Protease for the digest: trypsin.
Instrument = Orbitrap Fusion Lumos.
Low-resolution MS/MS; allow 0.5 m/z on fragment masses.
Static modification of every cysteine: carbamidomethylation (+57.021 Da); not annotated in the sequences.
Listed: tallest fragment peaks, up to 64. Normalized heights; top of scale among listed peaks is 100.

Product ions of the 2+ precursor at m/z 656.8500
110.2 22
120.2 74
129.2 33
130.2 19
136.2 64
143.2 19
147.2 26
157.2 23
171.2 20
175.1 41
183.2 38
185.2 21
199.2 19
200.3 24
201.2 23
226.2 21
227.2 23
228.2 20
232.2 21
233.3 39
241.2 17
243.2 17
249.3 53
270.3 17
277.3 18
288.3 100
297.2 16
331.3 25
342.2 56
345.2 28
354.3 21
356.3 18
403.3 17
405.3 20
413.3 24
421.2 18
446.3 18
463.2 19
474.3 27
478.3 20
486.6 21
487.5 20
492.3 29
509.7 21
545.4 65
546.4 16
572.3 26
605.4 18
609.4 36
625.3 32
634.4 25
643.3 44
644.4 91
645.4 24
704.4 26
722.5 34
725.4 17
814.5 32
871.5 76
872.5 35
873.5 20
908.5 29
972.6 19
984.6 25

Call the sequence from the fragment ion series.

Precursor record: m/z 656.8500 | charge 2+ | neutral mass 1311.685 Da.

y ions in order from the C-terminus, measured from water plus a proton (19.018):
y1 147.2: +128.2 = K/Q
y3 331.3: +184.1 = maybe A + L/I, or P + S; order not shown
y4 446.3: +115.0 = D
y5 609.4: +163.1 = Y
y6 722.5: +113.1 = L/I
y7 908.5: +186.0 = W
Last y ion to whole peptide (MH+): 404.2 = residues not identified by this step

b series, read from the N-terminus, beginning at a proton (1.007):
b2 277.3: +276.3 = maybe E + F, or E + M(+15.99), or L/I + Y; order not shown
b3 405.3: +128.0 = K/Q
b5 704.4: +299.1 = maybe L/I + W; order not shown

Sequence with mass gaps: <gap 276.3>(K/Q)WLYD<gap 184.1>(K/Q). Any L could be I.

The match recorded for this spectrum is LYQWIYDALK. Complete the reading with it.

LY weighs 276.147, for the gap of 276.3.
AL weighs 184.121, for the gap of 184.1.
Its calculated mass is 1311.686 Da, and the precursor gives 1311.685.

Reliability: near certain
Peaks accounted for:
ion	m/z
y1-H2O	129.2
Y immonium	136.2
y1	147.2
y2-NH3	243.2
a2	249.3
b2	277.3
y3	331.3
b3	405.3
y4	446.3
y5	609.4
b5	704.4
y6	722.5
y7	908.5